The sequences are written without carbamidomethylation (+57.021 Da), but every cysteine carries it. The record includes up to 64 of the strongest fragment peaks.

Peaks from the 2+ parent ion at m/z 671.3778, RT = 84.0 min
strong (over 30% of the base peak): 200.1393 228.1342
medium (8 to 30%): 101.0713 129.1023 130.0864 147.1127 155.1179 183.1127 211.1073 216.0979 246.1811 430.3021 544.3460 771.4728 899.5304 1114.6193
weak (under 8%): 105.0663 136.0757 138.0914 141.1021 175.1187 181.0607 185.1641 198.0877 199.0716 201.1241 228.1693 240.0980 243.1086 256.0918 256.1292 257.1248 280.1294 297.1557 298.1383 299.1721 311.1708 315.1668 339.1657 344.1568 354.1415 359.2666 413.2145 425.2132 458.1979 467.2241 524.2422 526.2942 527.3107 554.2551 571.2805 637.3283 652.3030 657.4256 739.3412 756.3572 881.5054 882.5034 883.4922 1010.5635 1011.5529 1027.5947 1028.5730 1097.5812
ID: NLSQQNLNALVK (prob. 0.99)
Mods: none; Chemical formula: C57H100N18O19; Calculated monoisotopic mass: 1340.7412 Da; Error: -0.1 ppm; Explained intensity: 79%; Bonds covered: 10 of 11; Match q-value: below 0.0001; Measured neutral mass: 1340.741 Da; Order not shown by the fragments: N1-L2
Peak assignments:
  147.1127 y_1
  246.1811 y_2
  359.2666 y_3
  430.3021 y_4
  544.3460 y_5
  657.4256 y_6
  771.4728 y_7
  899.5304 y_8
  1027.5947 y_9
  1114.6193 y_10
  228.1342 b_2
  315.1668 b_3
  571.2805 b_5
  129.1023 y_1-H2O
  130.0864 y_1-NH3
  228.1693 y_2-H2O
  882.5034 y_8-NH3
  1010.5635 y_9-NH3
  211.1073 b_2-NH3
  297.1557 b_3-H2O
  298.1383 b_3-NH3
  425.2132 b_4-H2O
  554.2551 b_5-NH3
  200.1393 a_2
  183.1127 internal-LS-H2O
  198.0877 internal-SQ-H2O
  201.1241 internal-LS
  216.0979 internal-SQ
  243.1086 internal-QN
  257.1248 internal-QQ
  299.1721 internal-LNA
  344.1568 internal-SQQ
  413.2145 internal-NLNA
  458.1979 internal-SQQN
  101.0713 immonium Q

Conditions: The sample derives from Glycine max. Recorded for this sample: material: leaf; setting: growth chamber, vermiculite; time: 28 days after planting. Cleavage enzyme: trypsin. What were the spectra measured on? Q Exactive HF.